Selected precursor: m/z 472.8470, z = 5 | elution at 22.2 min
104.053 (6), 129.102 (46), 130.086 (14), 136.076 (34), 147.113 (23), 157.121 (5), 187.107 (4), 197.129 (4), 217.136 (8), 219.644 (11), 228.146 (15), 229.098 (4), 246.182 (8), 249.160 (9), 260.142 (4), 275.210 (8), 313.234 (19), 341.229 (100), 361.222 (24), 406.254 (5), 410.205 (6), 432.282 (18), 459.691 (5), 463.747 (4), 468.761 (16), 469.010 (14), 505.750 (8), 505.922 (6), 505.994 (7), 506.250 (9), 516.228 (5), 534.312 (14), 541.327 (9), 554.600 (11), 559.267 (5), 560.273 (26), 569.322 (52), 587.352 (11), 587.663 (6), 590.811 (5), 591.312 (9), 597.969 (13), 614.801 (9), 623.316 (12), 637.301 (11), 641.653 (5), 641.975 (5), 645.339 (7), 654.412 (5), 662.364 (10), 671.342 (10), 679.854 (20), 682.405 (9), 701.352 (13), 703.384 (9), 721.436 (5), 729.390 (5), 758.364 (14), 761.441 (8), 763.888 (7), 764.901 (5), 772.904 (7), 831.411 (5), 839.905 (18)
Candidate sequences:
1. RAIPMIYNKMDHEVQGAMKK - 0.99
Modifications: none | Elemental formula: C102H170N30O28S3 | Mass error: +1.0 ppm | Intensity explained: 65% | Precursor neutral mass: 2359.199 Da
Annotated peaks:
mz,ion
104.053,imm M
129.102,y(1)-H2O+
130.086,y(1)-NH3+
136.076,imm Y
147.113,y(1)+
219.644,b(4)++
228.146,b(2)+
260.142,internal KM
275.210,y(2)+
313.234,a(3)+
341.229,b(3)+
406.254,y(3)+
505.750,y(9)-NH3++
505.922,y(13)+++
506.250,y(9)-NH3++ isotope
534.312,y(5)+
541.327,a(5)+
560.273,y(14)+++
569.322,b(5)+
597.969,y(15)+++
637.301,y(11)++
641.653,y(16)+++
645.339,y(6)-NH3+
654.412,a(6)+
662.364,y(6)+
682.405,b(6)+
701.352,y(12)++
758.364,y(13)++
761.441,y(7)+
839.905,y(14)++

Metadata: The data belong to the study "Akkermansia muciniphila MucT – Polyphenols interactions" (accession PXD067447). The sample was obtained from Akkermansia muciniphila ATCC BAA-835. The digesting enzyme was trypsin. Acquisition details: instrument Orbitrap Exploris 480, fragmentation HCD.